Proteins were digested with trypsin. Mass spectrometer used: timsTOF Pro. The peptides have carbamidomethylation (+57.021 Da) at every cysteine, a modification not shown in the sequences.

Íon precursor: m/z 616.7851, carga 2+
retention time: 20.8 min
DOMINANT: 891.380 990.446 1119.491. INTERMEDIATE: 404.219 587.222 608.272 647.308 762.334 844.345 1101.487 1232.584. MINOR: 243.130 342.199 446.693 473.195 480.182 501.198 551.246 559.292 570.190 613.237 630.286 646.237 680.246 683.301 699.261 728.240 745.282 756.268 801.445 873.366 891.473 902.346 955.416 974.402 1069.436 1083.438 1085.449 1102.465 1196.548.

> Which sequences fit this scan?
IEVEDNEWAK
Assignment confidence: very high, 99%

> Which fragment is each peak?
y8 (990.446); y7 (891.380); y9 (1119.491); y6 (762.334); y9-H2O (1101.487); y5 (647.308); y3 (404.219); precursor-NH3 2+ (608.272); y7-H2O (873.366); b2 (243.130); b3 (342.199); y9-NH3 (1102.465); y5-NH3 (630.286); y9-H2O 2+ (551.246); b9-NH3 (1069.436)